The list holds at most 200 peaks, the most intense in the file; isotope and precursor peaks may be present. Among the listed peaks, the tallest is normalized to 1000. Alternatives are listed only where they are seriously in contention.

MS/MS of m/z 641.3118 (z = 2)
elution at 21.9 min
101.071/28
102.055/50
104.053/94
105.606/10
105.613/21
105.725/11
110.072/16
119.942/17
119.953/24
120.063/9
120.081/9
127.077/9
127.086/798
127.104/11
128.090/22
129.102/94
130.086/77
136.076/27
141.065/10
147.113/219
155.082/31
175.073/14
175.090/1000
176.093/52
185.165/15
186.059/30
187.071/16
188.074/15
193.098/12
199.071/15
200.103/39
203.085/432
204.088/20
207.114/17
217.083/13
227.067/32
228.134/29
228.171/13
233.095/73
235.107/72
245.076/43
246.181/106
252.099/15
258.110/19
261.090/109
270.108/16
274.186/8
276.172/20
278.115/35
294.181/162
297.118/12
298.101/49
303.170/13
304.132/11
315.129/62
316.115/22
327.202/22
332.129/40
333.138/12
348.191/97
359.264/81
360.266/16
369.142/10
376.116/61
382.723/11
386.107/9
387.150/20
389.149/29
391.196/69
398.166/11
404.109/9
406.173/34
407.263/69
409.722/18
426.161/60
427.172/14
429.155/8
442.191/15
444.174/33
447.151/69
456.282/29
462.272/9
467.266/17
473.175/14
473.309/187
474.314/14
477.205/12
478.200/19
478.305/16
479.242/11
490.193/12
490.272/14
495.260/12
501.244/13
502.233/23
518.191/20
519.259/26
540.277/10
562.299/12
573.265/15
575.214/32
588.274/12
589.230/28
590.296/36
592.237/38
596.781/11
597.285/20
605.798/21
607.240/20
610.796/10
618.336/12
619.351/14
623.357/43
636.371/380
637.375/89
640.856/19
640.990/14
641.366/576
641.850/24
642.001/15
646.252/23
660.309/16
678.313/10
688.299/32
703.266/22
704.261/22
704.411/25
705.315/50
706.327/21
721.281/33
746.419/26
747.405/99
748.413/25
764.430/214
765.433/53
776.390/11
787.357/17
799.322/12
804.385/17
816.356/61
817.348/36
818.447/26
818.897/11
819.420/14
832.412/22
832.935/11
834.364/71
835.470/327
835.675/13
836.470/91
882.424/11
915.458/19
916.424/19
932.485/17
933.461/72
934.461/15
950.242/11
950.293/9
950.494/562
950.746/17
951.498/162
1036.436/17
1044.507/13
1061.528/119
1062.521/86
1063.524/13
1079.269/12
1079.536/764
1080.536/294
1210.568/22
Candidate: AMEDAQYNLVK
Posterior probability: 99%
PTMs: none | Molecular formula: C55H88N14O19S | Precursor error: +1.5 ppm | Cleavages seen: 10 of 10 | Protein match: Tetratricopeptide TPR_2 repeat protein (Amuc_0544, B2UP12) | Organism: Akkermansia muciniphila | Residues the ladder does not order: none
Fragment matches: 101.071 imm Q; 102.055 imm E; 104.053 imm M; 129.102 y1-H2O; 130.086 y1-NH3; 136.076 imm Y; 147.113 y1; 175.090 a2; 176.093 a2 13C; 187.071 int(DA); 200.103 int(AQ); 203.085 b2; 204.088 b2 13C; 217.083 int(ED-CO); 227.067 int(ED-H2O); 228.134 int(NL); 228.171 y2-H2O; 233.095 int(ME-CO); 245.076 int(ED); 246.181 y2; 261.090 int(ME); 278.115 int(YN); 298.101 int(EDA-H2O); 304.132 a3; 315.129 int(DAQ); 316.115 int(EDA); 327.202 int(NLV); 332.129 b3; 359.264 y3; 360.266 y3 13C; 376.116 int(MED); 382.723 y6²⁺; 391.196 int(YNL); 406.173 int(QYN); 409.722 y7-NH3²⁺; 444.174 int(EDAQ); 447.151 b4; 456.282 y4-NH3; 473.309 y4; 474.314 y4 13C; 490.193 a5; 518.191 b5; 519.259 int(QYNL); 540.277 y9²⁺; 596.781 y10-H2O²⁺; 597.285 y10-NH3²⁺; 605.798 y10²⁺; 619.351 y5-NH3; 636.371 y5; 637.375 y5 13C; 646.252 b6; 747.405 y6-NH3; 748.413 y6-NH3 13C; 764.430 y6; 765.433 y6 13C; 818.447 y7-NH3; 835.470 y7; 836.470 y7 13C; 932.485 y8-H2O; 933.461 y8-NH3; 934.461 y8-NH3 13C; 950.494 y8; 951.498 y8 13C; 1036.436 b9; 1061.528 y9-H2O; 1062.521 y9-H2O 13C; 1063.524 y9-H2O 13C2; 1079.536 y9; 1080.536 y9 13C; 1210.568 y10

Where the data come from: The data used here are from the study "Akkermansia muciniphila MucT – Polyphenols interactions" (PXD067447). The origin of the sample is Akkermansia muciniphila ATCC BAA-835. Experimental condition: strain: MucT (ATCC BAA-835); material: cells; medium: basal medium; treatment: vehicle control; time: 21 h. Enzymatic digestion was performed using trypsin. Peptides were fragmented with HCD and the spectra were recorded on Orbitrap Exploris 480.